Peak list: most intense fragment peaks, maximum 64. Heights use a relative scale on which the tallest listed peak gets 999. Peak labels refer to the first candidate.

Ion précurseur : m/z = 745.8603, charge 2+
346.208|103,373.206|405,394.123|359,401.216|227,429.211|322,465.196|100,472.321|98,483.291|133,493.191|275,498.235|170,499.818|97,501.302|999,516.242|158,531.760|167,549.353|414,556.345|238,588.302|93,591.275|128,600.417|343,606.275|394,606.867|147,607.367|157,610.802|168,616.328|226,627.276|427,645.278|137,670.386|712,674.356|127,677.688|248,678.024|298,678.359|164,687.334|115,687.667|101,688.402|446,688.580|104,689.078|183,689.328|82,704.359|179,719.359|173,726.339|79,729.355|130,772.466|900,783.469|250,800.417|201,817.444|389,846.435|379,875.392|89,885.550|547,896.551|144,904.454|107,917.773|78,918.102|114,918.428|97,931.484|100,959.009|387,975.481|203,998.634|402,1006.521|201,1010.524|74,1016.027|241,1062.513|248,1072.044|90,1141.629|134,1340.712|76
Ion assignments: 373.206: y3 +PEK | 501.302: y4 +K | 616.328: y5 +D | 846.435: y7 +VM | 975.481: y8 +E | 1062.513: y9 +S | 531.760: y9++ | 588.302: y10++ +L | 429.211: b4 | 516.242: b5 +S | 645.278: b6 +E | 875.392: b8 +VM | 483.291: y4-H2O | 729.355: y6-H2O | 498.235: b5-H2O | 627.276: b6-H2O | 726.339: b7-H2O | 401.216: a4
First choice: [-17.0265]-QGFLSEVMDKPEK - high, 99%
PTMs: cyclisation to pyroglutamate on the N-terminus
Formula: C66H103N15O22S
Error: -4.2 ppm
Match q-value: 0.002
Order not fixed by the main ion series: Q1-F3, V7-M8, P11-K13

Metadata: Peptides were generated by digestion with trypsin. Instrument: LTQ Orbitrap Velos, CID.